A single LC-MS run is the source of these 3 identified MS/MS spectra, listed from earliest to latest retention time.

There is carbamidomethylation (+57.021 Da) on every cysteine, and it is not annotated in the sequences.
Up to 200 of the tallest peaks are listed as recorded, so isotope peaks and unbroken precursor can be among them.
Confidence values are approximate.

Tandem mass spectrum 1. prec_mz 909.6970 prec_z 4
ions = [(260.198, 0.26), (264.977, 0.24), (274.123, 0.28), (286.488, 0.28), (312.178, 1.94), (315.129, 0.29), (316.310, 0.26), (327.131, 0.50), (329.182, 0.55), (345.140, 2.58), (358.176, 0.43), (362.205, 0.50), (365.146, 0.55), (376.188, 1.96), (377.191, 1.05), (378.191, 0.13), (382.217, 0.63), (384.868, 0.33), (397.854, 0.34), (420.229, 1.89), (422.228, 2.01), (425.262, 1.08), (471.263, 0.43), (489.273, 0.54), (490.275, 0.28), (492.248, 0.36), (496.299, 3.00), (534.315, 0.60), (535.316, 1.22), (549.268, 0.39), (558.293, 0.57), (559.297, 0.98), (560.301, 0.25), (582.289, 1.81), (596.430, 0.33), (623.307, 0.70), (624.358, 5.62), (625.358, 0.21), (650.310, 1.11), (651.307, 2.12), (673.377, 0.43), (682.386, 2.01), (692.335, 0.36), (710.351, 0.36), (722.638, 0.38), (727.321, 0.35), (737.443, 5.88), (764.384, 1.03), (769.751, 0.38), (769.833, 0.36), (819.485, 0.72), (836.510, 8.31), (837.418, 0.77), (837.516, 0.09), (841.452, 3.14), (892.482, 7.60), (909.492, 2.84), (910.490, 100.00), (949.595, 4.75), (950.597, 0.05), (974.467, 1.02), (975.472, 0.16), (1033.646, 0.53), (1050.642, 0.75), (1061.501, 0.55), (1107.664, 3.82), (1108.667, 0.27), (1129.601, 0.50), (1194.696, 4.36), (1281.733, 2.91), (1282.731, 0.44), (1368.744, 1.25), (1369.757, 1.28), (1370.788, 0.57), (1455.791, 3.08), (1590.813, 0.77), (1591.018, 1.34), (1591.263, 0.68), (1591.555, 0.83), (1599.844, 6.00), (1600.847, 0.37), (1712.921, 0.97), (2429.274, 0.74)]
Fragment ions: 312.178 y2+ +HR | 425.262 y3+ +L | 496.299 y4+ +A | 624.358 y5+ +Q | 737.443 y6+ +L | 836.510 y7+ +V | 949.595 y8+ +I | 1050.642 y9+ +T | 1107.664 y10+ +G | 1194.696 y11+ +S | 1281.733 y12+ +S | 1455.791 y14+ +SS | 1599.844 y16+ +GS | 1712.921 y17+ +L | 345.140 b3+ +SEQ | 819.485 y7-NH3+ | 327.131 b3-H2O+ | 625.358 y5+ isotope | 837.516 y7+ isotope | 950.597 y8+ isotope | 1108.667 y10+ isotope | 1282.731 y12+ isotope | 1600.847 y16+ isotope
Suggested sequence: SEQPPGPSSVSQHSSSSEQLGSSSSSGTIVLQALHR
Chance of being right: 90%

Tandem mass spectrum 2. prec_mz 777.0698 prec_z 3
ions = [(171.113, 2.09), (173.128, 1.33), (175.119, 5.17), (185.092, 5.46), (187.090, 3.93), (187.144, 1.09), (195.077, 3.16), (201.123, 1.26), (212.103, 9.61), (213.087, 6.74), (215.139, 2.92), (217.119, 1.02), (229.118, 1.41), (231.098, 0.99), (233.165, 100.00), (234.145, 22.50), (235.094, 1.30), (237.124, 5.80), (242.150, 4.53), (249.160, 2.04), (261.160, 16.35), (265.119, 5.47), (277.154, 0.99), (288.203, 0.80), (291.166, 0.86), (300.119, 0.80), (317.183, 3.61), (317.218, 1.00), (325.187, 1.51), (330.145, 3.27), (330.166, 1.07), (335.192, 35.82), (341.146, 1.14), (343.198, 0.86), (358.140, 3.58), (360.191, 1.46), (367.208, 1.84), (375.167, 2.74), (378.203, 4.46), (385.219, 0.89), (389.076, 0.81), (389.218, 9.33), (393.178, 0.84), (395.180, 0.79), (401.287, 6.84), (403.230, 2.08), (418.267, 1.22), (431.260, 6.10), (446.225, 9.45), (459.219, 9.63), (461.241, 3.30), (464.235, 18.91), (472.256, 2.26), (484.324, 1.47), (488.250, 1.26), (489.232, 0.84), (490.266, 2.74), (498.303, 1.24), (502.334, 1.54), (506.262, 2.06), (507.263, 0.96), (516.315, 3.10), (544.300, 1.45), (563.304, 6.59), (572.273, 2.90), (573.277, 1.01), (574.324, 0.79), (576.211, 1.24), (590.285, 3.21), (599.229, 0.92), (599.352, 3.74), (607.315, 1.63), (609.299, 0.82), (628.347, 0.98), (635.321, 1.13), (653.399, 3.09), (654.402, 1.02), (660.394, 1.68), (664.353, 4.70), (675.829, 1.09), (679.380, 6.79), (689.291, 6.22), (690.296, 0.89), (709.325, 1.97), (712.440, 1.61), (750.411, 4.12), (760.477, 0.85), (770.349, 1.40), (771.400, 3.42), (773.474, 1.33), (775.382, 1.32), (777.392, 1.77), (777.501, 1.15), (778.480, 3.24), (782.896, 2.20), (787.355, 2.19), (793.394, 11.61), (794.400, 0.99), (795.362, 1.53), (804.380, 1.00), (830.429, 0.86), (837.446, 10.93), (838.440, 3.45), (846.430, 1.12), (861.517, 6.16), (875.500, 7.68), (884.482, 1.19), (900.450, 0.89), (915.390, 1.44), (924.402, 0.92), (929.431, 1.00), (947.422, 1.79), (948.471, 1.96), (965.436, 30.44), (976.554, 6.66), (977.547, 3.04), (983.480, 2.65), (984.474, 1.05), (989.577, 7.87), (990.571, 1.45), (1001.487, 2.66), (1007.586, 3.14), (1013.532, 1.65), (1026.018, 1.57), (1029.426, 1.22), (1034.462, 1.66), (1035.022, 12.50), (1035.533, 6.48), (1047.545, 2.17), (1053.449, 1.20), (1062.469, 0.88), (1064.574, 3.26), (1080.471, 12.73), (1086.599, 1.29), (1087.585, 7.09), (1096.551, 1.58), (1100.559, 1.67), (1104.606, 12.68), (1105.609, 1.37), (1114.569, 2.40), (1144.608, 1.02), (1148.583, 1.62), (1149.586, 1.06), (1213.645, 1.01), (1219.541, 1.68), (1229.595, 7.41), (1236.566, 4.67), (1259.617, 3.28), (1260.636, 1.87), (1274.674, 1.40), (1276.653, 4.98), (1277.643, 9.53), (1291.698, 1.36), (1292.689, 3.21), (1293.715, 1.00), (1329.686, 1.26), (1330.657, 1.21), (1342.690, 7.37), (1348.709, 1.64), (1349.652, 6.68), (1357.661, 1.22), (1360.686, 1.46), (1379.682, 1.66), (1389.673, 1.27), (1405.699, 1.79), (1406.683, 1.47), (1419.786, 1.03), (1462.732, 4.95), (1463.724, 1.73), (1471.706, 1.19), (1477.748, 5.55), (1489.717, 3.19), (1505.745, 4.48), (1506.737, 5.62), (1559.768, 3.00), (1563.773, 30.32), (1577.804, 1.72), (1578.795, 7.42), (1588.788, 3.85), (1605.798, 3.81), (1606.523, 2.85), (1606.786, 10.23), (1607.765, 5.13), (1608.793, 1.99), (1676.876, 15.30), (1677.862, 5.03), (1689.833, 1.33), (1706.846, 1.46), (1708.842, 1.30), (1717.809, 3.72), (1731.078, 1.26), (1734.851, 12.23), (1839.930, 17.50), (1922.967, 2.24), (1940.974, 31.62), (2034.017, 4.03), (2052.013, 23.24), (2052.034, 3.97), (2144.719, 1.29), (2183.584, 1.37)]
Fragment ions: 234.145 y2+ +SK | 335.192 y3+ +T | 464.235 y4+ +E | 563.304 y5+ +V | 664.353 y6+ +T | 793.394 y7+ +E | 965.436 y9+ +GD | 1080.471 y10+ +D | 1236.566 y11+ +R | 1349.652 y12+ +L | 1462.732 y13+ +L | 1563.773 y14+ +T | 1676.876 y15+ +L | 1839.930 y16+ +Y | 1940.974 y17+ +T | 1035.022 y18++ +Q | 261.160 b2+ +FI | 389.218 b3+ +Q | 490.266 b4+ +T | 217.119 y2-NH3+ | 317.183 y3-H2O+ | 446.225 y4-H2O+ | 775.382 y7-H2O+ | 947.422 y9-H2O+ | 1219.541 y11-NH3+ | 830.429 y15-NH3++ | 1922.967 y17-H2O+ | 2052.013 y18-NH3+ | 1026.018 y18-H2O++ | 472.256 b4-H2O+ | 635.321 b5-H2O+ | 233.165 a2+ | 771.400 precursor-NH3+++ | 173.128 int. TV-CO | 187.144 int. LT-CO | 201.123 int. TV | 213.087 int. ET-H2O | 215.139 int. LT | 229.118 int. VE | 231.098 int. ET | 237.124 int. TY-CO | 242.150 int. IQ | 249.160 int. YL-CO | 265.119 int. TY | 277.154 int. YL | 325.187 int. IQT-H2O | 330.166 int. ETV | 343.198 int. IQT | 360.191 int. TYL-H2O | 375.167 int. QTY-H2O | 378.203 int. TYL | 385.219 int. LRD | 393.178 int. QTY | 484.324 int. TLLR | 498.303 int. LLRD | 506.262 int. IQTY | 507.263 int. IQTY isotope | 794.400 y7+ isotope | 1463.724 y13+ isotope
Suggested sequence: FIQTYLTLLRDGDETVETSK
Chance of being right: 99%

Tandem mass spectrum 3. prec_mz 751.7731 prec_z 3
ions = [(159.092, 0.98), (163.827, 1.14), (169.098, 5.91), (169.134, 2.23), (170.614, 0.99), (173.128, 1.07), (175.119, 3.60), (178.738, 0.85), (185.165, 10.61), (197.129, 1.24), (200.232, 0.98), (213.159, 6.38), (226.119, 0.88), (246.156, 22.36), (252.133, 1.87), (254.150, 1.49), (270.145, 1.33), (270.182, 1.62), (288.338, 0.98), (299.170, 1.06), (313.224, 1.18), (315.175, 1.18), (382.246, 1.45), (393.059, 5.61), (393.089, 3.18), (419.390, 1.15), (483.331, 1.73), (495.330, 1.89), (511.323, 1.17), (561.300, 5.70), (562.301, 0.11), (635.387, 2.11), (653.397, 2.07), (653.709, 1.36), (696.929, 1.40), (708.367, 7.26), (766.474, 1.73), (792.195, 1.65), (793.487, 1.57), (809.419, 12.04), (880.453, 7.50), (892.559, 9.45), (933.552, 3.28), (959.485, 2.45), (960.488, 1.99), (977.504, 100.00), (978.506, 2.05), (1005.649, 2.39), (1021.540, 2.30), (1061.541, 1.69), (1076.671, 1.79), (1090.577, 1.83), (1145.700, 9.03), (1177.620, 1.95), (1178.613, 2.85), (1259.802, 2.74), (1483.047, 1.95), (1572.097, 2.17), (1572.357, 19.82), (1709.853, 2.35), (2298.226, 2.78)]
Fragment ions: 175.119 y1+ +R | 246.156 y2+ +A | 561.300 y5+ +TVD | 708.367 y6+ +F | 809.419 y7+ +T | 880.453 y8+ +A | 977.504 y9+ +P | 1090.577 y10+ +L | 1177.620 y11+ +S | 213.159 b2+ +VL | 270.182 b3+ +G | 511.323 b6+ +AGI | 793.487 b9+ +KGP | 892.559 b10+ +V | 1005.649 b11+ +L | 1076.671 b12+ +A | 959.485 y9-H2O+ | 1145.700 b13-H2O+ | 185.165 a2+ | 483.331 a6+ | 169.098 int. PA | 169.134 int. PV-CO | 197.129 int. PV | 252.133 int. PAT-H2O | 254.150 int. GPV | 270.145 int. PAT | 299.170 int. LGAG | 382.246 int. KGPV | 562.301 y5+ isotope | 960.488 y9-H2O+ isotope | 978.506 y9+ isotope
Suggested sequence: VLGAGIKGPVLASLPATFTVDAR
Chance of being right: 99%

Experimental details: Taxon: Schistosoma mansoni. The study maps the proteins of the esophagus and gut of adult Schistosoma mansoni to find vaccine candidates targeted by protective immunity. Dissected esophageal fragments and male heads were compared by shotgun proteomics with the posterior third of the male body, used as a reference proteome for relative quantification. Sample conditions: material: esophageal fragment; time: adult, 45 days after mouse infection. Digestion enzyme: trypsin.